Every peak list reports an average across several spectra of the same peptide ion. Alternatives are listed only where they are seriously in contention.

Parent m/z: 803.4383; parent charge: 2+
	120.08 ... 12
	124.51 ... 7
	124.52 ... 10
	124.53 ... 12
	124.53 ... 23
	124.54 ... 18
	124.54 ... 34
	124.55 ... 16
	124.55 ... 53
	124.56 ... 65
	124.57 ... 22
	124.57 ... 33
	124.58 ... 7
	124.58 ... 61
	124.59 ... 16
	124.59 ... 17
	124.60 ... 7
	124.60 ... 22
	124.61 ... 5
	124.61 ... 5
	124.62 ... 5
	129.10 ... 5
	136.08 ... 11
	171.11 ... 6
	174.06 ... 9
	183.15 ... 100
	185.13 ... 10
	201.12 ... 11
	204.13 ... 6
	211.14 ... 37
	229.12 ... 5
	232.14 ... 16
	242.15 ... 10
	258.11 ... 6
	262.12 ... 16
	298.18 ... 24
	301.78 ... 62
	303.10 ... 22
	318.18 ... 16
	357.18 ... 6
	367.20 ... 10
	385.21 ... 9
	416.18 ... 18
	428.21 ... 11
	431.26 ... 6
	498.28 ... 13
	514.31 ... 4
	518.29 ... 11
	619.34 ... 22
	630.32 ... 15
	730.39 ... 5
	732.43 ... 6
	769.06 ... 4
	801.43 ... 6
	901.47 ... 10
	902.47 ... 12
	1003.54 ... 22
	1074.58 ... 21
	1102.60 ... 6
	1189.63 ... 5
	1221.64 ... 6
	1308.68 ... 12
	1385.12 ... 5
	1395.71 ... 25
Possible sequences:
  AGIK[Hex]AGDVITSLNGK: high, 90%
Formula: C68H120N18O26; Matched intensity: 12%; Bonds covered: 10 of 14
Fragment matches: y10 (1003.54), y6 (619.34), y11 (1074.58), y3 (318.18), y5 (518.29), b3 (242.15), y2 (204.13), y4 (431.26), y7 (732.43), b14²⁺ (730.39), y1-H2O (129.10)

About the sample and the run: Biological source: Escherichia coli. How were the ions fragmented? By HCD.